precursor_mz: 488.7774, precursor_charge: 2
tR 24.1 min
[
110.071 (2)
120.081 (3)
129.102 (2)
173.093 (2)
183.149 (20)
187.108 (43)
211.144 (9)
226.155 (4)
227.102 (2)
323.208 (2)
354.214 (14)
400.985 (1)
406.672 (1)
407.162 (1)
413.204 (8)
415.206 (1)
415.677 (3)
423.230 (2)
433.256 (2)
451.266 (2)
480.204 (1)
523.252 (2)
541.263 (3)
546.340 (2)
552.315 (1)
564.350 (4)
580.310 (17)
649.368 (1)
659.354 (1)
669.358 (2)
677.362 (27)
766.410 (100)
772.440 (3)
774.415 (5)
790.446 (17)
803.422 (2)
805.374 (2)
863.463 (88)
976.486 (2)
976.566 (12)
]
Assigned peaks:
766.410  y(7)
863.463  y(8)
187.108  y(2)
677.362  internal PPKQPE
183.149  a(2)
790.446  b(7)
580.310  internal PKQPE
354.214  internal PKQ
211.144  b(2)
413.204  y(4)
226.155  internal PK
564.350  b(5)
772.440  b(7)-H2O
541.263  y(5)
451.266  internal PPKQ
423.230  y(8)-H2O^2
669.358  y(6)
546.340  b(5)-H2O
227.102  internal PE
323.208  internal PPK
523.252  y(5)-H2O
Call: LPPKQPEPA
Posterior probability: 99%
Chemical formula: C45H73N11O13
Error: +1.3 ppm
Matched intensity: 89%
Bonds covered: 6 of 8
Protein: Thyroid receptor-interacting protein 6 (TRIP6, Q15654)
Measured neutral mass: 975.540 Da
Residues whose order the peaks leave open: P6-E7, P8-A9

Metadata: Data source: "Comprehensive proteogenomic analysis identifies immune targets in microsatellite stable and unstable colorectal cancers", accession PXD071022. Organism(s): Homo sapiens. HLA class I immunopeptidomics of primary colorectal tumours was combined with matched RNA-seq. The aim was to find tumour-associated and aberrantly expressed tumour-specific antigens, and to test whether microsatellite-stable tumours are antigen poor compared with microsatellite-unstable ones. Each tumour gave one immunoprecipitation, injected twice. Conditions of this sample: material: primary tumor tissue (colon); clinical group: colorectal adenocarcinoma; extract: HLA class I peptides (W6/32 immunoprecipitation). Undigested sample; no protease applied. Run on Orbitrap Ascend.